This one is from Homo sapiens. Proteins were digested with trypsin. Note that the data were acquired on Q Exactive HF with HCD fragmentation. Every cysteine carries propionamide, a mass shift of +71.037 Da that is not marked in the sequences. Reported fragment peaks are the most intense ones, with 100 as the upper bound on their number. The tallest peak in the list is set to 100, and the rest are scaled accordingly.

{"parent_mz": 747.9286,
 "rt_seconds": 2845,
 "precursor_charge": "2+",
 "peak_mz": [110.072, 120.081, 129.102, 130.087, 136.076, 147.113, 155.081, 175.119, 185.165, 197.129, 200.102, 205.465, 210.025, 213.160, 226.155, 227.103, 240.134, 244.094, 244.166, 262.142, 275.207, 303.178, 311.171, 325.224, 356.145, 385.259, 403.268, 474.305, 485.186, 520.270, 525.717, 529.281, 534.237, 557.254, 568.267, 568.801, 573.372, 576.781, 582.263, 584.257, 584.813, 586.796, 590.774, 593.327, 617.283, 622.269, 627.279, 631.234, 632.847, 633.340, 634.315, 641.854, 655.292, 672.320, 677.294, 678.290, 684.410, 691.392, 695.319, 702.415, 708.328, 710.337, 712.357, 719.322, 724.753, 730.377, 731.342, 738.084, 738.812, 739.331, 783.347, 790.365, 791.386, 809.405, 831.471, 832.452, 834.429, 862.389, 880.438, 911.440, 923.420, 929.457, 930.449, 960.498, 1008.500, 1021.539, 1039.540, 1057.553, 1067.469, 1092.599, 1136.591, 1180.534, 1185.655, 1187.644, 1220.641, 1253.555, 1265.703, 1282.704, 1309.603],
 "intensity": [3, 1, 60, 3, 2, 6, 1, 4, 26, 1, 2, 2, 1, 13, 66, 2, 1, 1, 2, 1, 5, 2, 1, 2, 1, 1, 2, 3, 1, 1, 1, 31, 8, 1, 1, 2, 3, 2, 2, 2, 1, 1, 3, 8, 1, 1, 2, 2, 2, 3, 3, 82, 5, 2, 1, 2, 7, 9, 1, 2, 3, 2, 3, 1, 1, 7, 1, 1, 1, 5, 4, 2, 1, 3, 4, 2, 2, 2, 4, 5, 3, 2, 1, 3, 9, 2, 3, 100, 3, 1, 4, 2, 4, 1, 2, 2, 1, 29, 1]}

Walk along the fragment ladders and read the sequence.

The precursor, m/z 747.9286 with charge state 2+, has neutral mass 1493.843 Da.

y ions read from the C-terminal end; the starting point is water plus a proton (19.018):
y1 147.113: +128.095 = K
y2 275.207: +128.094 = K
y3 403.268: +128.061 = Q
y4 474.305: +71.037 = A
y5 573.372: +99.067 = V
y6 702.415: +129.043 = E
y8 960.498: +258.083 = maybe E + E
y9 1057.553: +97.055 = P
y10 1185.655: +128.102 = K
y11 1282.704: +97.049 = P
The last y ion falls 212.15 short of MH+, which corresponds to a gap that may be L/I + V (this step gives no order)

b-ion series, N-terminus onward, starting at 1.007 (a proton):
b2 213.160: +212.153 = a gap that may be L/I + V (this step gives no order)
b 1092.599: +879.439 = an unassigned stretch
b 1220.641: +128.042 = Q
The gap from the last b ion to the whole peptide (MH+, less water) is 256.20, which corresponds to maybe K + K

What the steps support is <212.153>PKP<258.083>EVAQKK; they leave the rest open.

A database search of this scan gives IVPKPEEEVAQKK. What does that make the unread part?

212.153 = IV (calculated 212.152)
258.083 = EE (calculated 258.085)
Peptide mass: 1493.845 Da (calculated).

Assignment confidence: 0.99
Annotation:
m/z 129.102: y_1-H2O
m/z 130.087: y_1-NH3
m/z 147.113: y_1
m/z 185.165: a_2
m/z 197.129: internal-VP
m/z 200.102: internal-AQ
m/z 213.160: b_2
m/z 226.155: internal-PK
m/z 227.103: internal-PE
m/z 275.207: y_2
m/z 325.224: internal-VPK
m/z 356.145: internal-PEE
m/z 385.259: y_3-H2O
m/z 403.268: y_3
m/z 474.305: y_4
m/z 485.186: internal-PEEE
m/z 520.270: y_9-H2O(2+)
m/z 529.281: y_9(2+)
m/z 573.372: y_5
m/z 584.257: internal-PEEEV
m/z 584.813: y_10-NH3(2+)
m/z 593.327: y_10(2+)
m/z 632.847: y_11-H2O(2+)
m/z 633.340: y_11-NH3(2+)
m/z 641.854: y_11(2+)
m/z 655.292: internal-PEEEVA
m/z 684.410: y_6-H2O
m/z 691.392: y_12(2+)
m/z 702.415: y_6
m/z 710.337: internal-PKPEEE
m/z 960.498: y_8
m/z 1039.540: y_9-H2O
m/z 1057.553: y_9
m/z 1092.599: b_10
m/z 1185.655: y_10
m/z 1220.641: b_11
m/z 1282.704: y_11